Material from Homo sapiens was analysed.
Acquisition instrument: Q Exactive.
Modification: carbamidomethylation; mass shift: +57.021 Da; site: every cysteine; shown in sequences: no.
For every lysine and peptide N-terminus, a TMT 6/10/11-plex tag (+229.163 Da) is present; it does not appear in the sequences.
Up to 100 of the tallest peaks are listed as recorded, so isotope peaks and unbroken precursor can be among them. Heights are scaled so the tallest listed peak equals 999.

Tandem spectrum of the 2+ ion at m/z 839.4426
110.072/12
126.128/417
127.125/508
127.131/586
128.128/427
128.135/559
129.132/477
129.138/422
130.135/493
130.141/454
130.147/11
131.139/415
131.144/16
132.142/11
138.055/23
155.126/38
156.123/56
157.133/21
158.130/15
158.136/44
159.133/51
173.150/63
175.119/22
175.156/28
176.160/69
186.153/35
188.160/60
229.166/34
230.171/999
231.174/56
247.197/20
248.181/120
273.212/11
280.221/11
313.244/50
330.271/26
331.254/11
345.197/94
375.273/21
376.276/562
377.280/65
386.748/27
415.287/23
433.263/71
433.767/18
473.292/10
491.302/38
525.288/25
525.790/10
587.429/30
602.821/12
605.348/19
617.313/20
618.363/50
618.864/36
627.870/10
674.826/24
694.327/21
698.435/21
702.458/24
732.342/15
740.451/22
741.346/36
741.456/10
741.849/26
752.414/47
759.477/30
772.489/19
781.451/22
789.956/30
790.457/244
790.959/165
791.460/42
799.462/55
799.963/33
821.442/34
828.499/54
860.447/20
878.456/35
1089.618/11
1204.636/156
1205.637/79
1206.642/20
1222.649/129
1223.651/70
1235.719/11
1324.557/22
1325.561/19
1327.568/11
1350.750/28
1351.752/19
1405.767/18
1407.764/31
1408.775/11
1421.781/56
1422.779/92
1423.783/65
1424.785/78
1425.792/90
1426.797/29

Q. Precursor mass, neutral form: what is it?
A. 1676.871 Da, found by subtracting 1.00728 from the m/z and multiplying the difference by 2.

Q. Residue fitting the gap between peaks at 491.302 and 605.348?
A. Between the peaks lies a gap of 114.046, matching asparagine (N), for which the residue mass is 114.043.

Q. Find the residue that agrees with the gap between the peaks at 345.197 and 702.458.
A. The difference is 357.261, which corresponds to lysine (K) with a TMT 6/10/11-plex tag, residue mass 357.258.

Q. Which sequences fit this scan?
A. DKGS[Phospho]FNDK
Chance of being right: 99%

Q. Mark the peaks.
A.
126.128	tag reporter
127.125	tag reporter
127.131	tag reporter
128.128	tag reporter
128.135	tag reporter
129.132	tag reporter
129.138	tag reporter
130.135	tag reporter
130.141	tag reporter
130.147	tag reporter
131.139	tag reporter
131.144	tag reporter
132.142	tag reporter+i
230.171	tag ion
231.174	tag ion+i
345.197	b1
376.276	y1
377.280	y1+i
473.292	y2-H2O
491.302	y2
602.821	b7-H3PO4^2
605.348	y3
618.363	y7-H3PO4^2
618.864	y7-H3PO4^2+i
702.458	b2
752.414	y4
759.477	b3
790.457	precursor-H3PO4^2
790.959	precursor-H3PO4^2+i
791.460	precursor-H3PO4^2+2i
821.442	y5-H3PO4
828.499	b4-H3PO4
878.456	y6-H3PO4
1089.618	b6-H3PO4
1204.636	b7-H3PO4
1205.637	b7-H3PO4+i
1206.642	b7-H3PO4+2i
1235.719	y7-H3PO4